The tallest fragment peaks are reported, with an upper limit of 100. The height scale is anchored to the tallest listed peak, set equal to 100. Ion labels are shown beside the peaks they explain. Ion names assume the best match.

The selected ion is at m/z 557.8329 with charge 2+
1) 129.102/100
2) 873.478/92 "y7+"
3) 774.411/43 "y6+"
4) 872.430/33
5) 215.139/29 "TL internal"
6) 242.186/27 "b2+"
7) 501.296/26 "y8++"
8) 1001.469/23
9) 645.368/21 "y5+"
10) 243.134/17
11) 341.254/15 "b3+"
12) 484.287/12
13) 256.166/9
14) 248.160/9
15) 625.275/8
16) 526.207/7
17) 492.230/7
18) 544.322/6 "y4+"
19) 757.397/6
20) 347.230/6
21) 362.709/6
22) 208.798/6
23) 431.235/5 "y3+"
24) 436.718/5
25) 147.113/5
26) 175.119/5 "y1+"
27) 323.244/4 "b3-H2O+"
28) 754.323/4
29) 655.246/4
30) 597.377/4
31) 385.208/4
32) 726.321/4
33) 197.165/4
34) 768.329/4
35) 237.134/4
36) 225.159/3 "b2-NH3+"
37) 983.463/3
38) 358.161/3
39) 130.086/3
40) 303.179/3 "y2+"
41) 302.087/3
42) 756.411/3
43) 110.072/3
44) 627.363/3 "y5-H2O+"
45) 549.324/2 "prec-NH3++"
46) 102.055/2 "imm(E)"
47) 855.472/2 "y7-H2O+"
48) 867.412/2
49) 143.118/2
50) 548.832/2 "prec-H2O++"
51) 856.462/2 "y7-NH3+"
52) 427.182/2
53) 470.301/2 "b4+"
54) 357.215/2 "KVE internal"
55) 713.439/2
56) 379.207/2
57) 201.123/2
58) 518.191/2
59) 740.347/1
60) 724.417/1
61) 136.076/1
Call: LKVETLQQR
Conf.: very high, 99%
Also possible: none
Cleavages seen: 8 of 8; From protein: ATP-dependent DNA helicase (BSQ49_01095, A0A3S6QM28); Organism: Liquorilactobacillus hordei; Order not fixed by the main ion series: none
Looks chimeric with: IEDC[Carbamidomethyl]IHVTK (2+), giving y1+ at 147.113, b2+ at 243.134, y2+ at 248.160, y3+ at 347.230, b3+ at 358.161, y4+ at 484.287, b4+ at 518.191, y6+ at 757.397, b6+ at 768.329, y7+ at 872.430, y8+ at 1001.469

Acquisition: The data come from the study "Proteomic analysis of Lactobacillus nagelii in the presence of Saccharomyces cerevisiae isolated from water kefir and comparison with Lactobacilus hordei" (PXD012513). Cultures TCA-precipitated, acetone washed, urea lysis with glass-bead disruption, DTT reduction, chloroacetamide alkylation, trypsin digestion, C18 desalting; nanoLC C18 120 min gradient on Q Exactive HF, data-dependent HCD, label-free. Recorded for this sample: organism: Liquorilactobacillus hordei; strain: TMW 1.1822; material: whole culture cells; treatment: none (single culture); time: 10 hour; medium: water kefir medium. Proteolysis: trypsin. Mass spectrometer: Q Exactive HF. Fragmentation method: HCD.